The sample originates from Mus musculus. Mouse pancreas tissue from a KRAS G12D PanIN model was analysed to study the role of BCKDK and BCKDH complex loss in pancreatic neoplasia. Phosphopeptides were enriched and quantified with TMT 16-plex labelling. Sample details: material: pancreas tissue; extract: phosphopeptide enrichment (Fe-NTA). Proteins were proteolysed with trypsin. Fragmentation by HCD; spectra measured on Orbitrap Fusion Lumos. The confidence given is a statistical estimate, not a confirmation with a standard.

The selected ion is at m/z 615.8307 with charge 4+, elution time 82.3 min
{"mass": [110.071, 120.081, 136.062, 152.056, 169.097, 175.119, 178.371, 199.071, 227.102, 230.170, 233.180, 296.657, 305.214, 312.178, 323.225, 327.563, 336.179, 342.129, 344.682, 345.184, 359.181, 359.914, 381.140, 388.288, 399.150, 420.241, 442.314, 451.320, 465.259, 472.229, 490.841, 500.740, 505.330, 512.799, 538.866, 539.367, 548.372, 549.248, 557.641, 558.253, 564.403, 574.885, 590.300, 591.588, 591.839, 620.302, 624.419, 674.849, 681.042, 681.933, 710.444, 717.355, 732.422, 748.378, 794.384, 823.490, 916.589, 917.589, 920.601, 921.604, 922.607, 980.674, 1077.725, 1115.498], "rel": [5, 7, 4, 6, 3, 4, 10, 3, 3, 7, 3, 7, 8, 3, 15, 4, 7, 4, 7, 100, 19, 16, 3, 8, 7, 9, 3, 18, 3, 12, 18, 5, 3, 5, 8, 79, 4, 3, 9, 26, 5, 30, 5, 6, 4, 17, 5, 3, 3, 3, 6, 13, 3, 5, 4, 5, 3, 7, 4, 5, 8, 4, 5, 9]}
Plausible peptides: {"(tmtpro)-DMS(ph)PPEGDVAPPK(tmtpro)K(tmtpro)": "firm"}
Modifications: a TMTpro tag on the N-terminus, phosphorylation on S3, a TMTpro tag on K13 and a TMTpro tag on K14
Chemical formula: C87[13C]21H178N19[15N]6O34PS
Calculated mass: 2459.2953 Da
Precursor error: -0.7 ppm
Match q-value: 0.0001
Protein match: Capping protein inhibiting regulator of actin like (Cracdl, E9Q3M9)
Species: Mus musculus
Precursor neutral mass: 2459.294 Da
Order not fixed by the main ion series: M2-P4, P5-E6
Peaks accounted for: [(305.214, "intact tag"), (327.563, "y3^3"), (359.914, "y4^3"), (399.150, "int(PEGD)"), (420.241, "b1"), (442.314, "y2^2"), (451.320, "y1"), (490.841, "y3^2"), (539.367, "y4^2"), (574.885, "y5^2"), (620.302, "b3-H3PO4"), (624.419, "y6^2"), (681.933, "y7^2"), (710.444, "y8^2"), (717.355, "b4-H3PO4"), (823.490, "y10^2"), (980.674, "y3"), (1077.725, "y4"), (1115.498, "b8-H3PO4")]